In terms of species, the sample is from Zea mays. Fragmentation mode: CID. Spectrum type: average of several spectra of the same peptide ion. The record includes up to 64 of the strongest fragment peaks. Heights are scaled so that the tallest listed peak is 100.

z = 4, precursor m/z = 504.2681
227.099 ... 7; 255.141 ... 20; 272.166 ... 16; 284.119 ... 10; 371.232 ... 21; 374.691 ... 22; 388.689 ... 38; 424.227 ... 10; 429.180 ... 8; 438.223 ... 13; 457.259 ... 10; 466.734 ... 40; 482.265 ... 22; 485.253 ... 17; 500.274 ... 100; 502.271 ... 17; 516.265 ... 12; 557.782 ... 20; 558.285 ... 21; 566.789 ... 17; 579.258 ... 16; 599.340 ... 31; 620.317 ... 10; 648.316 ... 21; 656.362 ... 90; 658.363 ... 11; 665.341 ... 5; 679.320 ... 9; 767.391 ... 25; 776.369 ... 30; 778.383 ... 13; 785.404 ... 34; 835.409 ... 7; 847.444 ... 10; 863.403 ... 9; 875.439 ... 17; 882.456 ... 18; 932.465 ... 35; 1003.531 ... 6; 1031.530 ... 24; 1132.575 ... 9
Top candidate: PHLHYQVGVTPEGVEVPR
P(correct): 99%
Intensity explained: 86%
Fragment annotation: 500.274 (y4), 656.362 (y6), 466.734 (b8++), 388.689 (b6++), 932.465 (b8), 785.404 (y7), 599.340 (y5), 776.369 (b6), 767.391 (y7-H2O), 1031.530 (b9), 482.265 (y4-H2O), 371.232 (y3), 558.285 (b10-NH3++), 648.316 (b5), 557.782 (b10-H2O++), 255.141 (y2-NH3), 882.456 (y8), 485.253 (b4), 566.789 (b10++), 875.439 (b7), 272.166 (y2), 438.223 (b7++), 516.265 (b9++), 847.444 (a7), 284.119 (int(PEG)), 457.259 (a4), 620.317 (a5), 1132.575 (b10), 429.180 (int(HYQ)), 227.099 (int(PE)), 1003.531 (a9)